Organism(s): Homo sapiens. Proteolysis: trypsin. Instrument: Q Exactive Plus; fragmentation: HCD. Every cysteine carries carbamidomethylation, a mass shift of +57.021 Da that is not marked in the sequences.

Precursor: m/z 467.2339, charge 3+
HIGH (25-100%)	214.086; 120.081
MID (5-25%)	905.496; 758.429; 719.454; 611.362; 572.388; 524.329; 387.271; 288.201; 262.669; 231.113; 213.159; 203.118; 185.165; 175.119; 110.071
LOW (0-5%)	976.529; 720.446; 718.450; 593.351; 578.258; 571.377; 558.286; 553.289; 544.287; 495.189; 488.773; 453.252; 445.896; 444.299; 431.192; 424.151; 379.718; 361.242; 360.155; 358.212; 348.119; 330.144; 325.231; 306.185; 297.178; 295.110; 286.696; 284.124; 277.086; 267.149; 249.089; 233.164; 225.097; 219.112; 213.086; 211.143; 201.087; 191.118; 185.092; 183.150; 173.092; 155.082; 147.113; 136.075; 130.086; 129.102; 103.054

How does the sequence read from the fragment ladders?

The precursor ion at m/z 467.2339 carries charge 3+, so its neutral mass is 1398.680 Da.

y ladder as read from the C-terminus, with water plus a proton (19.018) as the base:
y1 175.119: +156.101 = R
y2 288.201: +113.082 = L/I
y3 387.271: +99.070 = V
y4 524.329: +137.058 = H
y5 611.362: +87.033 = S
y6 758.429: +147.067 = F
y7 905.496: +147.067 = F
y8 976.529: +71.033 = A
The gap from the last y ion to the whole peptide (MH+) is 423.16, which corresponds to residues left unassigned

For the b series, read from the N-terminus and start from a proton (1.007):
b2 295.110: +294.103 = a gap that could be F + M(+15.99), or M + Y
b3 424.151: +129.041 = E
b4 495.189: +71.038 = A

That gives [294.103]EAFFSHVLR; these steps do not settle the rest. I and L are not distinguished.

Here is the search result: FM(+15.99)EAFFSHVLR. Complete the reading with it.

- FM(+15.99): calculated 294.104, observed 294.103
Calculated mass 1398.675 Da; observed 1398.680 Da.

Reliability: high, 99%
Labelled peaks: 175.12 [y1] | 288.20 [y2] | 387.27 [y3] | 524.33 [y4] | 262.67 [y4++] | 611.36 [y5] | 306.19 [y5++] | 758.43 [y6] | 379.72 [y6++] | 905.50 [y7] | 453.25 [y7++] | 976.53 [y8] | 488.77 [y8++] | 553.29 [y9++] | 295.11 [b2] | 424.15 [b3] | 495.19 [b4] | 593.35 [y5-H2O] | 297.18 [y5-H2O++] | 544.29 [y9-H2O++] | 231.11 [b2-CH4SO] | 360.16 [b3-CH4SO] | 431.19 [b4-CH4SO] | 578.26 [b5-CH4SO] | 445.90 [parent-CH4SO+++] | 173.09 [int(EA-CO)] | 185.17 [int(VL-CO)] | 191.12 [int(AF-CO)] | 201.09 [int(EA)] | 213.16 [int(VL)] | 219.11 [int(AF)] | 225.10 [int(SH)] | 249.09 [int(M(+15.99)E-CO)] | 277.09 [int(M(+15.99)E)] | 348.12 [int(M(+15.99)EA)] | 110.07 [Imm-H] | 120.08 [Imm-F]